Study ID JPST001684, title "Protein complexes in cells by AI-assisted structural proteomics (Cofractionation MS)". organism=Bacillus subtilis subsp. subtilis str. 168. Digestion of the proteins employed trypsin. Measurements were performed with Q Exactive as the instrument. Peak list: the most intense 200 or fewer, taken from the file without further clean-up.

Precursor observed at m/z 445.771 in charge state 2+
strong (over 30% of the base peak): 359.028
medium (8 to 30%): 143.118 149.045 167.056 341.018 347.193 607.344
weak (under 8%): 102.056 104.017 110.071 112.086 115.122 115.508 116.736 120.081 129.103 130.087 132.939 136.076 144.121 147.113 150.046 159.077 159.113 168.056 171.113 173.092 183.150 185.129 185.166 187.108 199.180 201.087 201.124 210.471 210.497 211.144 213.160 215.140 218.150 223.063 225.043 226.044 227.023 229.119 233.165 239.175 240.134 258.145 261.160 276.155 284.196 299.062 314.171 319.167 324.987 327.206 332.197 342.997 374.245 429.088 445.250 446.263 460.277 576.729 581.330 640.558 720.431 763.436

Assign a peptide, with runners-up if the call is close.
GLIFLAEK 0.99

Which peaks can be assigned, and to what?
102.06	immonium E
120.08	immonium F
129.10	y1-H2O
130.09	y1-NH3
143.12	a2
144.12	a2 isotope
147.11	y1
171.11	b2
258.15	y2-H2O
276.16	y2
284.20	b3
314.17	internal-LAE
332.20	internal-FLA
347.19	y3
374.25	internal-LIF
460.28	y4
607.34	y5
720.43	y6

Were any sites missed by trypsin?
Missed sites: 0.

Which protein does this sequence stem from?
Uncharacterized protein YuxH (yuxH, P14203), residues 162 to 169.

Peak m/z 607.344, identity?
The ion y5 accounts for m/z 607.344: the last 5 residues (FLAEK), charge 1+.

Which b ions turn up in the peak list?
b2 and b3.